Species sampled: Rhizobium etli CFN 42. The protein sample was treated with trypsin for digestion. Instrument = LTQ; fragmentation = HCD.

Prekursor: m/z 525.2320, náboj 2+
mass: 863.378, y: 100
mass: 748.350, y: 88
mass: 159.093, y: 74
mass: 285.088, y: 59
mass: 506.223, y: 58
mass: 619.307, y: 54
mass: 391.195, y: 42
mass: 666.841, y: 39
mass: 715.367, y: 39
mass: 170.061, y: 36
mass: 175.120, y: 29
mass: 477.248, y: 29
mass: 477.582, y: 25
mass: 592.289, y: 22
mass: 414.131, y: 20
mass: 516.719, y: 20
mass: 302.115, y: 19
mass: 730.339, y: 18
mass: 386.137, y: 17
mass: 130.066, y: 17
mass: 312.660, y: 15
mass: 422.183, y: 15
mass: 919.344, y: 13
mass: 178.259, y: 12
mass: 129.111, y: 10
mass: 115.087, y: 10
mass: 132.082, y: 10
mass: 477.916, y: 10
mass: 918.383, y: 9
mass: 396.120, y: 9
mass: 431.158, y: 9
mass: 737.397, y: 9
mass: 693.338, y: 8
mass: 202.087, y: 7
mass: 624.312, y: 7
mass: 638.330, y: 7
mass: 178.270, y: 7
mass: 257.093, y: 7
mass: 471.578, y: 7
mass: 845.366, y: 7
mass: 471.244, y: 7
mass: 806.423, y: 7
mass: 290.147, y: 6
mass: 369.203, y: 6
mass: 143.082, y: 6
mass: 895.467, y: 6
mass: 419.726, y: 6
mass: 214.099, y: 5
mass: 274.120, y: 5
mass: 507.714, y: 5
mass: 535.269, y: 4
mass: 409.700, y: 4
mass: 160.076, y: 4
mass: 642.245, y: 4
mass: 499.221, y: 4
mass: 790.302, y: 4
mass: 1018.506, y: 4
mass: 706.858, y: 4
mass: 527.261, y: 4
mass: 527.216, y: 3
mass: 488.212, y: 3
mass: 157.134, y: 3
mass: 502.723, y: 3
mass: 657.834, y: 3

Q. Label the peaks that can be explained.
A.
159.093 → Imm-W
175.120 → y1
274.120 → a2
290.147 → y2
302.115 → b2
391.195 → y3
431.158 → b3
488.212 → y4-H2O
506.223 → y4
516.719 → parent-NH3++
619.307 → y5
730.339 → y6-H2O
748.350 → y6
845.366 → y7-H2O
863.378 → y7

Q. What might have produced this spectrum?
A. WDELDTDR, near certain
Apparently also in the isolation window: AAPGTRPDLTGLSC[Carbamidomethyl]R/3 at m/z 524.61, with b2 143.082, y3 422.183, y4 535.269, y5 592.289, y6 693.338, y7 806.423, y9 1018.506